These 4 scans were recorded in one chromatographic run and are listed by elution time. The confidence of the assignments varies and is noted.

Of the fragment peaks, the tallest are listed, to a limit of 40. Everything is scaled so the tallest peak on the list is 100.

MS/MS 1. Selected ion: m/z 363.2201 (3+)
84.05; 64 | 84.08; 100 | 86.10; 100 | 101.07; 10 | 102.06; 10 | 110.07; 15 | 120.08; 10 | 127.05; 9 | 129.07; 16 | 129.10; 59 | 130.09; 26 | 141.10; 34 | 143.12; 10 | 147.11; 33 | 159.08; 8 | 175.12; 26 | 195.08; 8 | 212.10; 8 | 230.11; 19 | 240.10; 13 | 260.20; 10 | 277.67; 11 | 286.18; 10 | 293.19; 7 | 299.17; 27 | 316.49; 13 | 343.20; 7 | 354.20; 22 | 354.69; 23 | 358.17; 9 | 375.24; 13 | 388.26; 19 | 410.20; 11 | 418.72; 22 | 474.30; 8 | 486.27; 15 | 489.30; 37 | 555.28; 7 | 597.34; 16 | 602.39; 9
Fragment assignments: {"147.11": "y1", "260.20": "y2", "388.26": "y4", "489.30": "y5", "602.39": "y6", "358.17": "b3", "486.27": "b4", "129.10": "y1-18", "130.09": "y1-17", "293.19": "y6-17^2", "212.10": "int(TGA-18)", "230.11": "int(TGA)", "343.20": "int(ITGA)", "84.08": "imm. K-17", "86.10": "imm. L/I"}
Proposed peptide: [Carbamidomethyl]-KGDKITGAIK, 0.35; or KGD[Carbamidomethyl]KITGAIK, 0.30; or K[Carbamidomethyl]GDKITGAIK, 0.05; or other, 0.30

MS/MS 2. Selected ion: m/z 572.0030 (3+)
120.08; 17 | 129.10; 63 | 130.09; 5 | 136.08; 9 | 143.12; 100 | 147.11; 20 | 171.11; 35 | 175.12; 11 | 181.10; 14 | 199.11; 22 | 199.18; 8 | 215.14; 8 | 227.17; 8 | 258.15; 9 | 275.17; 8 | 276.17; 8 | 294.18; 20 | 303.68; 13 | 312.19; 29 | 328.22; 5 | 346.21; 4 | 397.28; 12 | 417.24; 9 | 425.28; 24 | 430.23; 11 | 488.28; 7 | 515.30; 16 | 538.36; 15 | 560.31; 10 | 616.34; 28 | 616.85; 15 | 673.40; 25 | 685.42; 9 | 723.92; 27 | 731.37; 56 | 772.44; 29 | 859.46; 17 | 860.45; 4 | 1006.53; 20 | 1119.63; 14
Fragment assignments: {"147.11": "y1", "275.17": "y2", "346.21": "y3", "417.24": "y4", "488.28": "y5", "616.34": "y7", "731.37": "y8", "859.46": "y9", "430.23": "y9^2", "1006.53": "y10", "1119.63": "y11", "560.31": "y11^2", "616.85": "y12^2", "673.40": "y13^2", "723.92": "y14^2", "772.44": "y15^2", "515.30": "y15^3", "171.11": "b2", "129.10": "y1-18", "130.09": "y1-17", "258.15": "y2-17", "143.12": "a2", "181.10": "int(PT-18)", "199.11": "int(PT)", "199.18": "int(LI-28)", "215.14": "int(TL)", "227.17": "int(LI)", "276.17": "int(FK)", "294.18": "int(IPT-18)", "312.19": "int(IPT)", "328.22": "int(TLI)", "425.28": "int(IPTL)", "538.36": "int(PTLIL)", "120.08": "imm. F"}
Proposed peptide: GIPTLILFKN[Deamidated]GAAAAQK, 0.99
Precursor mass error: +2.7 ppm; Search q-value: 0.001

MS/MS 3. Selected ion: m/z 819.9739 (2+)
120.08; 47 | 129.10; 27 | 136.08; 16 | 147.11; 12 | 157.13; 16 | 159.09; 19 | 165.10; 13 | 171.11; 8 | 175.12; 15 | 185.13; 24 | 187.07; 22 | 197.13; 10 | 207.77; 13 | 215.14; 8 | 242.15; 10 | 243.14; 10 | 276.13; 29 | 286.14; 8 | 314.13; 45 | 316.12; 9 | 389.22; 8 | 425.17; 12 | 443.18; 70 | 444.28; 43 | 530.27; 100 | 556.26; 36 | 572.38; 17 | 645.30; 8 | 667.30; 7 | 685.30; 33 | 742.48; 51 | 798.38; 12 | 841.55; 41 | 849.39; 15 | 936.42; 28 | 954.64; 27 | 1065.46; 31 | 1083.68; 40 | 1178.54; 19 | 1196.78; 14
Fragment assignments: {"147.11": "y1", "444.28": "y4", "572.38": "y5", "742.48": "y7", "841.55": "y8", "954.64": "y9", "1083.68": "y10", "1196.78": "y11", "314.13": "b3", "443.18": "b4", "556.26": "b5", "685.30": "b6", "798.38": "b7", "129.10": "y1-18", "425.17": "b4-18", "667.30": "b6-18", "286.14": "a3", "171.11": "int(GI)", "187.07": "int(GE)", "215.14": "int(EI-28)", "243.14": "int(EI)", "316.12": "int(GEE)"}
Proposed peptide: [Formyl]-VGEEIEIVGIKPTVK, 0.85; or other, 0.15
Precursor mass error: +5.6 ppm; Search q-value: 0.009

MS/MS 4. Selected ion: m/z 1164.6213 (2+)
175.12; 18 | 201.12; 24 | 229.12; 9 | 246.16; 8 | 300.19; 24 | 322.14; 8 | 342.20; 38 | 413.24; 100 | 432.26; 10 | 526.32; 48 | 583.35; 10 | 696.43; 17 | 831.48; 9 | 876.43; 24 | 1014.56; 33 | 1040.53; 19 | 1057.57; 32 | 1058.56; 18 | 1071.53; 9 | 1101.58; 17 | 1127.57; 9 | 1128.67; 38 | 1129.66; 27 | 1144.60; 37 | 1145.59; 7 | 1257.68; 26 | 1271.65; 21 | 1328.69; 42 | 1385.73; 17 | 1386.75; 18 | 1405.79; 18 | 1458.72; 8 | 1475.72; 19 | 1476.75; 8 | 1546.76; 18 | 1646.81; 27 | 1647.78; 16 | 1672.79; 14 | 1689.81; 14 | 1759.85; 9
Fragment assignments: {"175.12": "y1", "246.16": "y2", "432.26": "y4", "831.48": "y7", "1057.57": "y9", "1144.60": "y10", "1257.68": "y11", "1689.81": "y15", "229.12": "b2", "342.20": "b3", "413.24": "b4", "526.32": "b5", "696.43": "b7", "1071.53": "b10", "1271.65": "b12", "1040.53": "y9-17", "1127.57": "y10-17", "1672.79": "y15-17", "201.12": "a2", "300.19": "int(LSV)"}
Proposed peptide: DIIAILGMDELSPEDK[Carbamyl]LSVAR, 0.85; or other, 0.15
Precursor mass error: +10.2 ppm; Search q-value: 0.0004

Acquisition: Organism(s): Burkholderia sp. H5.7(2011). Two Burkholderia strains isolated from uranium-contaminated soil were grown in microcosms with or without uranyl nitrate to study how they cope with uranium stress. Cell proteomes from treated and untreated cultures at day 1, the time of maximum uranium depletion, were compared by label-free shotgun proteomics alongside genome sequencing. Conditions of this sample: strain: SRS-46; genome: SAMN08567954; material: cells; treatment: untreated (no uranium); dose: 0 µM uranium; time: 1 day; medium: 4 M medium with 0.04% yeast extract. Cleaved with trypsin. Acquisition instrument: Q Exactive.